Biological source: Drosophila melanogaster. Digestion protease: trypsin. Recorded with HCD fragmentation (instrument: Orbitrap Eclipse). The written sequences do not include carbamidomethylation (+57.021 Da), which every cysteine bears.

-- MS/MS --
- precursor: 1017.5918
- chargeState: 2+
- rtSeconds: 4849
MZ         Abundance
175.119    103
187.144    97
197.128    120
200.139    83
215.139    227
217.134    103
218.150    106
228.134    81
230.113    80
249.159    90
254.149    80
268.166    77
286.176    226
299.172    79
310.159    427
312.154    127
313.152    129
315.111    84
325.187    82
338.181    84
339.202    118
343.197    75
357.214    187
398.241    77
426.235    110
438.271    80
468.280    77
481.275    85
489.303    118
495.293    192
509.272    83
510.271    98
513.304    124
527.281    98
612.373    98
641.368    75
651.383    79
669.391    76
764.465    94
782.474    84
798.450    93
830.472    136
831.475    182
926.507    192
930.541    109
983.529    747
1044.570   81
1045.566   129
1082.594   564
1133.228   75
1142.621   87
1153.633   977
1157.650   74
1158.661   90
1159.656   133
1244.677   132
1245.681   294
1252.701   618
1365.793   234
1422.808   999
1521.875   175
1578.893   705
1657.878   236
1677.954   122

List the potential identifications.
TLAAVGVGLVAVGGASFLLYR (firm, 99%)

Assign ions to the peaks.
mz,ion
175.12,y1 +R
338.18,y2 +Y
798.45,y6
926.51,y8 +GA
983.53,y9 +G
1082.59,y10 +V
1153.63,y11 +A
1252.70,y12 +V
1365.79,y13 +L
1422.81,y14 +G
1521.88,y15 +V
1578.89,y16 +G
1677.95,y17 +V
215.14,b2 +TL
286.18,b3 +A
357.21,b4 +A
513.30,b6 +VG
612.37,b7 +V
669.39,b8 +G
782.47,b9 +L
197.13,b2-H2O
268.17,b3-H2O
339.20,b4-H2O
438.27,b5-H2O
495.29,b6-H2O
651.38,b8-H2O
764.47,b9-H2O
187.14,a2
228.13,int. AVG
299.17,int. AAVG

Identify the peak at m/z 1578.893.
The peak at m/z 1578.893 is assigned to y16, which represents the last 16 residues (GVGLVAVGGASFLLYR), charge 1+.

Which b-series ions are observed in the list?
b2, b3, b4, b6, b7, b8 and b9.

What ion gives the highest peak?
m/z 1422.808 is due to y14, that is, the last 14 residues (GLVAVGGASFLLYR), charge 1+.